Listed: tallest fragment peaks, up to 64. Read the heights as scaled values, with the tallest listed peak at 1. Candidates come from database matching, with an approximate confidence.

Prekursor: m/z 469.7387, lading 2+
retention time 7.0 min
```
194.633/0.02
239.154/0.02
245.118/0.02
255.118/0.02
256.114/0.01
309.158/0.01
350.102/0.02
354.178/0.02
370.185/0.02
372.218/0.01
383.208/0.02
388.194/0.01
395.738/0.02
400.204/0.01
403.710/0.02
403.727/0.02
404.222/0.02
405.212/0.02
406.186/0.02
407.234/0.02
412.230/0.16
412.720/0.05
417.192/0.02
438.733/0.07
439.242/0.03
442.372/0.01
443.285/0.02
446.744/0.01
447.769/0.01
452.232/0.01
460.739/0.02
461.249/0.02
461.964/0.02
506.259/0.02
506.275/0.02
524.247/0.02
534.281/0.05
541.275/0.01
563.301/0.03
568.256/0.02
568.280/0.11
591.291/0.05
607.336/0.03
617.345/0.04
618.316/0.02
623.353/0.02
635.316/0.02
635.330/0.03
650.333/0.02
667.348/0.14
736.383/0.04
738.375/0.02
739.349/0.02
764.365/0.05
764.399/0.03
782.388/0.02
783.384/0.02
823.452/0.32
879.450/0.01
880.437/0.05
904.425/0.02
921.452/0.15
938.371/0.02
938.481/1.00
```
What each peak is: {"b5-H2O(2+)": 309.158, "b3-NH3": 354.178, "y6-NH3(2+)": 403.710, "y3": 405.212, "y6(2+)": 412.230, "precursor-H2O(2+)": 460.739, "y4": 568.280, "b5": 635.316, "y5": 667.348, "b6": 764.365, "y6": 823.452, "precursor": 938.481}
Candidates, best first: {"DRVYTER": "very high"}
Mods: none
Molecular formula: C39H63N13O14
Monoisotopic mass: 937.4617 Da
Intensity explained: 59%
Cleavages seen: 6 of 6
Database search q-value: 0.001
Neutral mass: 937.463 Da

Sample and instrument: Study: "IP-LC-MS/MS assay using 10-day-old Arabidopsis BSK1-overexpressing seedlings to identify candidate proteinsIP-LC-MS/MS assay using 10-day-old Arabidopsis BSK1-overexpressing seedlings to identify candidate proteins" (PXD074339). The sample was prepared from Arabidopsis thaliana. Sample conditions: material: seedlings; time: 10 days; extract: anti-GFP immunoprecipitation. The digestion used trypsin. These are CID spectra acquired on timsTOF Pro.